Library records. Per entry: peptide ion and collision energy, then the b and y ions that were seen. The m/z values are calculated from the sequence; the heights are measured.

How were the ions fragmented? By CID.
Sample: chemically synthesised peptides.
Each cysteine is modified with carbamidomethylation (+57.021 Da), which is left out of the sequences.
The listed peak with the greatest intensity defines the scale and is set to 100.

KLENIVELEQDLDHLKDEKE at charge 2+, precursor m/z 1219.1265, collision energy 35
405.198;7.00% y3
485.272;2.00% b4
520.225;8.00% y4
598.356;8.00% b5
598.830;3.00% b10(2+)
648.320;14.00% y5
697.424;11.00% b6
749.855;2.00% y12(2+)
761.404;8.00% y6
826.467;15.00% b7
838.928;2.00% b14(2+)
870.918;2.00% y14(2+)
895.470;5.00% b15(2+)
898.463;75.98% y7
939.551;15.00% b8
959.518;11.00% b16(2+)
976.994;2.00% y16(2+)
1013.490;11.00% y8
1017.031;40.99% b17(2+)
1034.016;7.00% y17(2+)
1068.594;20.00% b9
1081.552;45.00% b18(2+)
1098.537;8.00% y18(2+)
1126.574;31.01% y9
1145.600;100.00% b19(2+)
1155.079;17.00% y19(2+)
1196.652;10.00% b10
1241.601;9.00% y10
1311.679;34.01% b11
1369.659;7.00% y11
1424.763;10.00% b12
1498.702;16.00% y12
1539.790;62.01% b13
1611.786;18.99% y13
1676.849;10.00% b14
1740.829;14.00% y14
1789.933;16.00% b15
1839.897;14.00% y15
1918.028;11.00% b16
1952.981;6.00% y16

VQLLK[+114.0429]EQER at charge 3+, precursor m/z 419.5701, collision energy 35
175.119;3.00% y1
228.134;18.99% b2
304.162;7.00% y2
341.218;10.00% b3
348.724;4.00% b5(2+)
402.204;27.00% y5(2+)
413.245;10.00% b6(2+)
432.220;8.00% y3
454.302;7.00% b4
458.746;22.00% y6(2+)
477.274;2.00% b7(2+)
515.288;100.00% y7(2+)
561.263;11.00% y4
579.317;8.00% y8(2+)
803.401;1.00% y5

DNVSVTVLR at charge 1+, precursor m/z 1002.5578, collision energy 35
488.319;3.00% y4
587.388;1.00% y5
616.294;2.00% b6
674.420;2.00% y6
773.488;4.00% y7
887.531;100.00% y8

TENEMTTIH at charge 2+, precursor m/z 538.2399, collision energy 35
156.077;2.00% y1
231.098;37.99% b2
269.161;3.00% y2
345.140;4.00% b3
370.208;15.00% y3
423.195;8.00% y7(2+)
471.256;27.00% y4
474.183;14.00% b4
487.716;3.00% y8(2+)
602.297;31.01% y5
605.224;8.00% b5
706.271;5.00% b6
731.339;16.00% y6
845.382;100.00% y7
920.403;2.00% b8

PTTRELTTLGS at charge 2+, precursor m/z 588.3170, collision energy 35
199.108;2.00% b2
276.155;4.00% y3
293.153;1.00% b5(2+)
349.695;2.00% b6(2+)
377.203;9.00% y4
400.219;10.00% b7(2+)
438.743;3.00% y8(2+)
450.743;43.99% b8(2+)
456.257;11.00% b4
478.251;14.00% y5
489.267;39.99% y9(2+)
507.285;45.00% b9(2+)
535.796;100.00% b10(2+)
539.791;5.00% y10(2+)
698.383;28.00% b6
720.377;1.00% y7
799.431;22.00% b7
876.479;2.00% y8
900.479;28.00% b8
977.526;5.00% y9
1013.563;13.00% b9
1070.584;1.00% b10
1078.574;2.00% y10

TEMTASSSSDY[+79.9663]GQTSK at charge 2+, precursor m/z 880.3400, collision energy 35
335.193;9.00% y3
362.138;5.00% b3
463.251;11.00% y4
520.273;18.99% y5
534.223;15.00% b5
613.732;3.00% y11(2+)
621.255;11.00% b6
699.775;12.00% y13(2+)
708.287;7.00% b7
763.302;24.00% y6
765.295;54.98% y14(2+)
795.319;8.00% b8
829.816;2.00% y15(2+)
965.361;50.98% y8
997.378;9.00% b10
1052.393;56.98% y9
1139.425;60.99% y10
1226.457;100.00% y11
1240.408;11.00% b11
1297.429;37.01% b12
1398.542;20.00% y13
1425.488;10.00% b13
1526.535;5.00% b14
1529.583;6.00% y14
1613.567;3.00% b15

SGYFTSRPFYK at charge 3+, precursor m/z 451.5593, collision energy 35
145.061;8.00% b2
147.113;2.00% y1
308.124;15.00% b3
310.176;1.00% y2
399.219;10.00% y6(2+)
400.190;6.00% b7(2+)
523.277;91.99% y8(2+)
554.297;8.00% y4
556.240;2.00% b5
603.783;4.00% b10(2+)
604.809;100.00% y9(2+)
633.319;31.01% y10(2+)

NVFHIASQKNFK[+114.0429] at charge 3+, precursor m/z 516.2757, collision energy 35
214.119;11.00% b2
261.156;8.00% y1
261.637;2.00% y3(2+)
341.687;3.00% b6(2+)
361.187;2.00% b3
385.203;2.00% b7(2+)
389.714;2.00% y5(2+)
408.224;4.00% y2
433.230;6.00% y6(2+)
449.233;4.00% b8(2+)
468.749;4.00% y7(2+)
498.246;11.00% b4
525.291;1.00% y8(2+)
570.301;4.00% b10(2+)
593.820;9.00% y9(2+)
611.330;3.00% b5
643.836;12.00% b11(2+)
650.362;10.00% y4
667.354;100.00% y10(2+)
682.367;5.00% b6
716.888;22.00% y11(2+)
778.421;2.00% y5
865.453;3.00% y6
897.458;1.00% b8
936.490;2.00% y7
1049.574;1.00% y8

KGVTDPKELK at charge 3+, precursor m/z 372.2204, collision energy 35
260.197;3.00% y2
299.663;3.00% b6(2+)
307.697;100.00% y5(2+)
428.232;2.00% b8(2+)
465.269;1.00% y8(2+)
484.774;4.00% b9(2+)
493.779;4.00% y9(2+)
501.267;37.99% b5

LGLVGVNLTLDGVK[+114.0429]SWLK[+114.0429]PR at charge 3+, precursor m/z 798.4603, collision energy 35
272.172;16.00% y2
284.197;12.00% b3
383.265;8.00% b4
440.287;6.00% b5
514.310;27.00% y3
539.355;9.00% b6
571.825;15.00% y7(2+)
621.359;3.00% y8(2+)
627.394;24.00% y4
649.870;11.00% y9(2+)
653.398;5.00% b7
707.383;9.00% y10(2+)
747.438;5.00% b14(2+)
763.926;11.00% y11(2+)
766.482;8.00% b8
813.473;9.00% y5
814.449;15.00% y12(2+)
867.530;4.00% b9
870.991;15.00% y13(2+)
883.994;3.00% b16(2+)
900.505;18.99% y6
928.013;35.01% y14(2+)
940.536;4.00% b17(2+)
977.547;23.00% y15(2+)
980.614;4.00% b10
1006.058;100.00% y16(2+)
1055.592;27.00% y17(2+)
1061.605;12.00% b18(2+)
1095.641;5.00% b11
1110.131;2.00% b19(2+)
1112.134;6.00% y18(2+)
1140.645;9.00% y19(2+)
1142.643;6.00% y7
1152.662;2.00% b12
1241.711;1.00% y8
1251.731;6.00% b13
1298.733;4.00% y9
1413.760;2.00% y10
1740.976;4.00% y13

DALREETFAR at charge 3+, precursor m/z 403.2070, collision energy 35
175.119;5.00% y1
187.071;24.00% b2
197.116;3.00% y3(2+)
228.632;3.00% b4(2+)
246.156;8.00% y2
247.640;5.00% y4(2+)
293.153;2.00% b5(2+)
300.155;5.00% b3
312.161;2.00% y5(2+)
357.674;14.00% b6(2+)
376.682;2.00% y6(2+)
393.224;18.99% y3
408.198;3.00% b7(2+)
454.733;24.00% y7(2+)
456.257;5.00% b4
481.733;6.00% b8(2+)
494.272;14.00% y4
511.275;100.00% y8(2+)
517.251;1.00% b9(2+)
546.793;4.00% y9(2+)
585.299;1.00% b5
714.342;2.00% b6